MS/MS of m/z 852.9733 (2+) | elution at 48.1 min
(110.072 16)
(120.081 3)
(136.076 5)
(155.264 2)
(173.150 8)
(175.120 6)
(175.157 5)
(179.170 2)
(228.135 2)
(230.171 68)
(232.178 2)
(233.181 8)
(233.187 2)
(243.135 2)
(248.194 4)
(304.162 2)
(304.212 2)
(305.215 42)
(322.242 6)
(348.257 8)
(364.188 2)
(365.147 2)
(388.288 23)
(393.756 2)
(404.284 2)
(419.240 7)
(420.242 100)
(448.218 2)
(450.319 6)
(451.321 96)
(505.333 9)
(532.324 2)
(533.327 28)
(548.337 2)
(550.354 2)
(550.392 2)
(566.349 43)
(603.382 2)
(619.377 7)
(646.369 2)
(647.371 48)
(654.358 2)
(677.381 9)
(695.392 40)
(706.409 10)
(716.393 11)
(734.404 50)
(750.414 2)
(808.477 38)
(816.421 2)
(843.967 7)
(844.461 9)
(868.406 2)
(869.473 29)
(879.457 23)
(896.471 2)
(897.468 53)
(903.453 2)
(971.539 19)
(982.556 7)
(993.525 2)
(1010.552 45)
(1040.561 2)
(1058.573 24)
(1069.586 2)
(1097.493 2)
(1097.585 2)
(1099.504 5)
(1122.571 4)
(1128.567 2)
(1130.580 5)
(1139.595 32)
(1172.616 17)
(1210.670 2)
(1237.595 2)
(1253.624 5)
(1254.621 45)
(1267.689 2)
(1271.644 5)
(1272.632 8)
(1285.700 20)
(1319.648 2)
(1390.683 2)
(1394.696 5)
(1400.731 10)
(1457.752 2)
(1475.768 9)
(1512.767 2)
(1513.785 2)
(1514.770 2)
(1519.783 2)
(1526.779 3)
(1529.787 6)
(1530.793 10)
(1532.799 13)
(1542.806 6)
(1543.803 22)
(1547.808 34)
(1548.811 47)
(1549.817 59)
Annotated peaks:
ion	m/z
imm Y	136.08
internal-LN	228.14
internal-LE	243.14
intact tag	305.22
internal-SYL	364.19
internal-NSY	365.15
b1	420.24
y1	451.32
a2	505.33
b2	533.33
y2-H2O	548.34
y2	566.35
a3	619.38
b3	647.37
y3-H2O	677.38
y3	695.39
a4	706.41
b4-H2O	716.39
b4	734.40
y4	808.48
precursor-H2O^2	843.97
precursor-NH3^2	844.46
a5	869.47
b5-H2O	879.46
b5	897.47
y5	971.54
a6	982.56
b6-NH3	993.53
b6	1010.55
y6-H2O	1040.56
y6	1058.57
b7-NH3	1122.57
b7	1139.60
y7	1172.62
b8-NH3	1237.60
b8	1254.62
y8-H2O	1267.69
y8	1285.70
Candidates:
1. [TMTpro]-DLNSYLEDK[TMTpro] (99%)
Mods: a TMTpro tag on the N-terminus and a TMTpro tag on K9 | Chemical formula: C63[13C]14H123N13[15N]4O25 | Theoretical neutral mass: 1703.9227 Da | Mass error: +5.5 ppm | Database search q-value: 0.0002 | Protein's organism: Mus musculus

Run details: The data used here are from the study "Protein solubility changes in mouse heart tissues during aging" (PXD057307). The sample was obtained from Mus musculus. Sample details: material: heart tissue; fraction: 31. Digested with trypsin. Fragmentation by HCD; spectra measured on Q Exactive HF.